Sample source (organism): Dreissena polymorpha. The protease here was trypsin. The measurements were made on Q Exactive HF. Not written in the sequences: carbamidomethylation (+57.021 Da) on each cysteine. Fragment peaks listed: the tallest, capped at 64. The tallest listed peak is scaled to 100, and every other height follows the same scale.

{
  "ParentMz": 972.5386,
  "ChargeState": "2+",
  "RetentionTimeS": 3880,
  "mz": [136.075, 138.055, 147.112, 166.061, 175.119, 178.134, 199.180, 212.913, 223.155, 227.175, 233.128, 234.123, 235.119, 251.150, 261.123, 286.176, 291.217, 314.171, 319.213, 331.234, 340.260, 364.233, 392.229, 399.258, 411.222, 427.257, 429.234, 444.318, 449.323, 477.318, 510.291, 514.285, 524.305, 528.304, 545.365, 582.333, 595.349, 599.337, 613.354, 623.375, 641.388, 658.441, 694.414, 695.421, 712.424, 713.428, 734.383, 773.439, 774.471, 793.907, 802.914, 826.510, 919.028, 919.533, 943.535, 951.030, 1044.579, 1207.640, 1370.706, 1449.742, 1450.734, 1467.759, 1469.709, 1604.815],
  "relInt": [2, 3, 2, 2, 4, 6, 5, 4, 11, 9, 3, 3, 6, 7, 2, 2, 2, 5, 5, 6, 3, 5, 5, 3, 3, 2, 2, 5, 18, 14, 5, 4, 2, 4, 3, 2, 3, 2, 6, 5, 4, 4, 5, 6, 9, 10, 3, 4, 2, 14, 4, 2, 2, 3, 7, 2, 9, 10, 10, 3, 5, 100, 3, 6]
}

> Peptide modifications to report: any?
Nope.

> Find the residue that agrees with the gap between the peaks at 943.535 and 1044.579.
Taking the difference yields 101.044, in agreement with threonine (T), residue mass 101.048.

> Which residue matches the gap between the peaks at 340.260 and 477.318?
The gap amounts to 137.058; the matching residue is histidine (H) at residue mass 137.059.

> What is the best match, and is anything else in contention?
IILHPYYTGLSNINGIR [99%]

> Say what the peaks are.
y1 (175.119), y9 (943.535), y10 (1044.579), y11 (1207.640), y12 (1370.706), y13 (1467.759), y13++ (734.383), y14 (1604.815), y14++ (802.914), b2 (227.175), b3 (340.260), b4 (477.318), y10-NH3++ (514.285), y13-H2O (1449.742), y13-NH3 (1450.734), y14-H2O++ (793.907), a2 (199.180), a4 (449.323), internal-LH-CO (223.155), internal-PY-CO (233.128), internal-HP (235.119), internal-LH (251.150), internal-PY (261.123), internal-ILH (364.233), immonium Y (136.075)

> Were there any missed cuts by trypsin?
Count: 0.

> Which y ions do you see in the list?
y1, y9, y10, y11, y12, y13 and y14.